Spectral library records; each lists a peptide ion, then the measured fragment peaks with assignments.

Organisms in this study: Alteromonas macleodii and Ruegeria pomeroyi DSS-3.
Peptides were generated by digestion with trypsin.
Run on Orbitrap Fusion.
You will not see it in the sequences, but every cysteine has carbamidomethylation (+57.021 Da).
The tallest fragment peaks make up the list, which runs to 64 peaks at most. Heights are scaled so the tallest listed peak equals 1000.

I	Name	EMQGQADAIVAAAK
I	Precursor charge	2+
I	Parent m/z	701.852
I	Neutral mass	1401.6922
167.081 | 693
168.075 | 89
169.060 | 179
185.091 | 502
186.087 | 444
203.114 | 112
215.085 | 313
218.150 | 417 <y2>
233.095 | 627 <a2>
242.150 | 100 <internal VAA>
243.079 | 554 <b2-H2O>
257.124 | 109
258.107 | 142 <internal ADA>
260.106 | 294 <internal MQ>
261.089 | 158 <b2>
284.196 | 74 <internal AIV>
289.187 | 474 <y3>
296.135 | 130
297.119 | 690
300.155 | 130 <internal DAI>
313.187 | 74 <internal VAAA>
314.145 | 221 <internal QGQ>
315.126 | 80
323.134 | 94
343.143 | 83
343.199 | 80 <y4-NH3>
345.122 | 88
355.234 | 72 <internal AIVA>
360.223 | 871 <y4>
368.155 | 142
371.138 | 844 <b3-H2O>
371.191 | 158 <internal ADAI>
389.148 | 130 <b3>
399.226 | 73 <internal DAIV>
428.160 | 317 <b4-H2O>
443.187 | 97
445.186 | 120 <internal MQGQ>
459.292 | 711 <y5>
466.157 | 100
470.262 | 251 <y10-H2O^2+>
483.182 | 173
499.251 | 80
517.257 | 161
541.298 | 172
554.219 | 178
554.295 | 75
556.216 | 79 <b5-H2O>
562.806 | 377 <y12-H2O^2+>
572.377 | 281 <y6>
612.334 | 130
616.322 | 152
627.240 | 82
643.413 | 474 <y7>
667.305 | 91
731.350 | 71
758.439 | 665 <y8>
829.476 | 1000 <y9>
940.511 | 114 <y10-NH3>
945.482 | 89
957.536 | 199 <y10>
997.529 | 116 <y11-NH3>
1014.556 | 926 <y11>
1125.590 | 175 <y12-NH3>
1142.617 | 133 <y12>
$$$$
P(correct): 99%

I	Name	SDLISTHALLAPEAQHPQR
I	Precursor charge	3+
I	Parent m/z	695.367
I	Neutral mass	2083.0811
155.081 | 44
157.061 | 68
175.071 | 65 <a2>
175.119 | 192 <y1>
199.107 | 120 <internal PE-CO>
199.180 | 84 <internal LI-CO>
201.123 | 46 <internal IS>
203.066 | 156 <b2>
209.103 | 117 <internal HA>
226.118 | 52 <internal PQ>
227.102 | 193 <internal PE>
227.175 | 43 <internal LI>
233.128 | 48
239.114 | 56 <internal TH>
269.148 | 92 <y4^2+>
288.154 | 49 <a3>
298.140 | 126 <b3-H2O>
298.212 | 65 <internal ALL>
303.177 | 47 <y2>
304.178 | 51
310.150 | 62 <internal THA>
315.166 | 50
316.150 | 409 <b3>
322.186 | 68 <internal HAL>
326.145 | 87 <internal STH>
368.693 | 76 <y6^2+>
383.198 | 67
397.182 | 181 <internal STHA>
400.230 | 747 <y3>
426.196 | 70 <internal PEAQ>
429.235 | 59 <b4>
435.271 | 44 <internal HALL>
455.755 | 72
463.732 | 60
473.231 | 46 <y8-NH3^2+>
481.743 | 619 <y8^2+>
489.933 | 44
506.308 | 56
510.266 | 204
517.262 | 133 <y9^2+>
535.262 | 45
537.288 | 352 <y4>
563.258 | 90 <internal PEAQH>
595.355 | 41
623.351 | 194
665.347 | 197 <y5>
726.379 | 53 <a7>
734.396 | 59 <y13^2+>
736.379 | 393 <y6>
754.372 | 93 <b7>
797.411 | 47 <a8>
825.409 | 327 <b8>
828.435 | 75 <y15^2+>
865.426 | 201 <y7>
910.502 | 47 <a9>
938.493 | 375 <b9>
945.454 | 62 <y8-NH3>
962.479 | 1000 <y8>
1033.516 | 376 <y9>
1051.577 | 211 <b10>
1122.614 | 249 <b11>
1146.599 | 212 <y10>
1259.683 | 120 <y11>
1330.717 | 100 <y12>
$$$$
P(correct): 99%

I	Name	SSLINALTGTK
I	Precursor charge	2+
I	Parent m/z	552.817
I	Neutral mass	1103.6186
157.061 | 75 <b2-H2O>
157.133 | 88 <internal AL-CO>
158.099 | 121
159.076 | 60 <internal TG>
159.092 | 96
169.133 | 58
171.113 | 57
173.056 | 63
173.128 | 104 <internal SL-CO>
175.071 | 187 <b2>
175.119 | 199
183.149 | 54
185.128 | 54 <internal AL>
186.087 | 100 <internal NA>
187.071 | 57
187.144 | 198 <internal LT-CO>
197.128 | 60 <internal LT-H2O>
199.180 | 271 <internal LI-CO>
201.123 | 96 <internal SL>
203.121 | 387
215.139 | 125 <internal LT>
227.175 | 84 <internal LI>
228.134 | 133 <internal IN>
231.116 | 83
232.141 | 68
242.150 | 107
248.160 | 67 <y2>
270.145 | 739 <b3-H2O>
288.155 | 252 <b3>
288.202 | 88
299.172 | 205 <internal INA>
303.178 | 76
305.182 | 242 <y3>
305.668 | 58
329.182 | 83
388.218 | 59 <y4-H2O>
398.253 | 62
399.167 | 58
406.230 | 434 <y4>
428.255 | 57
448.219 | 119
513.277 | 141
519.314 | 218 <y5>
541.337 | 101
543.287 | 84
590.351 | 260 <y6>
591.347 | 99
602.349 | 54
612.375 | 55
614.325 | 101
661.329 | 95
686.382 | 68 <y7-H2O>
687.371 | 112 <y7-NH3>
699.417 | 54
704.393 | 1000 <y7>
770.381 | 80
774.409 | 62
799.464 | 53 <y8-H2O>
800.457 | 76 <b8>
817.477 | 574 <y8>
827.416 | 70
828.422 | 76
875.461 | 181
930.563 | 140 <y9>
$$$$
P(correct): 99%

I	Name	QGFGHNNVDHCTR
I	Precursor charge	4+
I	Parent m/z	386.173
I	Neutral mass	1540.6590
158.093 | 95 <a2>
159.077 | 556
167.094 | 210 <internal GH-CO>
168.077 | 115 <b2-H2O>
169.062 | 160 <b2-NH3>
171.150 | 101
175.120 | 321 <y1>
177.103 | 321 <internal GF-CO>
178.062 | 123
186.124 | 105
187.072 | 306
195.088 | 395 <internal GH>
205.098 | 57 <internal GF>
226.155 | 119
229.093 | 188 <internal NN>
233.612 | 122
241.119 | 289
244.166 | 604
255.118 | 106 <b5-H2O^2+>
276.168 | 275 <y2>
287.133 | 430 <y4^2+>
312.139 | 190 <b6-H2O^2+>
327.128 | 106
344.646 | 153 <y5^2+>
354.215 | 87
355.199 | 132
369.160 | 166 <b7-H2O^2+>
372.167 | 283 <b4-H2O>
377.415 | 58
377.666 | 116
378.201 | 161
379.163 | 85
381.671 | 106 <prec-H2O^4+>
388.232 | 57
392.502 | 127
398.172 | 184
403.847 | 247 <y10^3+>
404.181 | 248 <y10^3+ isotope>
419.174 | 105 <y3-NH3>
423.175 | 116 <internal GHNN>
436.199 | 1000 <y3>
451.547 | 158
451.882 | 238
466.222 | 185
476.560 | 95
476.892 | 127
499.716 | 125 <y8-NH3^2+>
508.223 | 163 <y8^2+>
528.782 | 58
542.268 | 189
573.259 | 589 <y4>
575.260 | 57
576.755 | 58 <y9^2+>
580.249 | 99
596.754 | 90 <y10-NH3^2+>
605.265 | 98 <y10^2+>
612.299 | 130
621.304 | 416
670.275 | 56 <y5-H2O>
688.284 | 410 <y5>
689.306 | 161
738.302 | 119 <b7-NH3>
818.372 | 144
946.471 | 142
$$$$
P(correct): 99%